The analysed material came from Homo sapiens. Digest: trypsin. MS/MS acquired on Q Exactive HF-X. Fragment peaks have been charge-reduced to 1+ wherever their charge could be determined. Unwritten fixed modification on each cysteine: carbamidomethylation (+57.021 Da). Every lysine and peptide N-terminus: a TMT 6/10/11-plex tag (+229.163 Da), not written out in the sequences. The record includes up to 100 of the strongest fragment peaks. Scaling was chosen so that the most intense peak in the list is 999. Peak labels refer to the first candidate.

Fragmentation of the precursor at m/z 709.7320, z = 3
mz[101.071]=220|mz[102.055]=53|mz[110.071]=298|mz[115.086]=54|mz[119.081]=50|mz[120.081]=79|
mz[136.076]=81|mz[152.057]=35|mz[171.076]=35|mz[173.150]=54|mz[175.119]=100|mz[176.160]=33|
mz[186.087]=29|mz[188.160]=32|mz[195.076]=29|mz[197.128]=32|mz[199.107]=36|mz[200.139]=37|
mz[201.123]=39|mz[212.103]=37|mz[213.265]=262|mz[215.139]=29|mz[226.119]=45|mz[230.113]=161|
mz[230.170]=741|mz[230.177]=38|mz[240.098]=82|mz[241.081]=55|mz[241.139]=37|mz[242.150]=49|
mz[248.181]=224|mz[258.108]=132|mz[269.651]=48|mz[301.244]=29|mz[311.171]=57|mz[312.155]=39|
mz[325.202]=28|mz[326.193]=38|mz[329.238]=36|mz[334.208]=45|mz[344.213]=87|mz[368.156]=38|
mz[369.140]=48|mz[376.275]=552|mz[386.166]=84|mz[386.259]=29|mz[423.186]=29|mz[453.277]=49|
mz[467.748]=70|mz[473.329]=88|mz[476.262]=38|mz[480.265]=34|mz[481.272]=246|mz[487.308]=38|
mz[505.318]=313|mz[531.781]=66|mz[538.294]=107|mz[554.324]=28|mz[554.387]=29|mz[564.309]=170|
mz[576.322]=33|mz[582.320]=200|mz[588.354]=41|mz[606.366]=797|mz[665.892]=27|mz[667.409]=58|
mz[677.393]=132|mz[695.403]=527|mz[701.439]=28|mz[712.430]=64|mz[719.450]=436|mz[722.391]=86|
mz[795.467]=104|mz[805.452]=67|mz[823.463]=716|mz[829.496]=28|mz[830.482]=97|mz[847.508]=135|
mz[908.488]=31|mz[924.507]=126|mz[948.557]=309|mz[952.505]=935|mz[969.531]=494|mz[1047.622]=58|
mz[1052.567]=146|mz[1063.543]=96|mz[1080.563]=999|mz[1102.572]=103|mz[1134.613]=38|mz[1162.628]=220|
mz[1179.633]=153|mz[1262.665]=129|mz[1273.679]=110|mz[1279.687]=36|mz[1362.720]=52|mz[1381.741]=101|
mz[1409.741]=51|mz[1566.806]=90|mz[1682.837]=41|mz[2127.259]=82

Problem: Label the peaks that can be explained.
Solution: 101.071: imm(Q); 102.055: imm(E); 110.071: imm(H); 197.128: internal TL-18; 201.123: internal VT; 212.103: internal TQ-18; 215.139: internal TL; 230.113: internal TQ; 230.170: intact tag; 240.098: internal QE-18; 241.139: b2^2; 242.150: internal LQ; 258.108: internal QE; 344.213: b1; 368.156: internal QEQ-18; 376.275: y1; 386.166: internal QEQ; 453.277: a2; 467.748: b6-18^2; 481.272: b2; 487.308: y2-18; 505.318: y2; 531.781: b7-18^2; 554.324: a3; 564.309: b3-18; 582.320: b3; 588.354: y3-18; 606.366: y3; 667.409: a4; 677.393: b4-18; 695.403: b4; 701.439: y4-18; 719.450: y4; 795.467: a5; 805.452: b5-18; 823.463: b5; 829.496: y5-18; 830.482: y5-17; 847.508: y5; 924.507: a6; 948.557: y6; 952.505: b6; 1047.622: y7; 1052.567: a7; 1063.543: b7-17; 1080.563: b7; 1179.633: b8; 1262.665: b9-18

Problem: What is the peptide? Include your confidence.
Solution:
1) NHTLQEQVTQLTEK - 0.99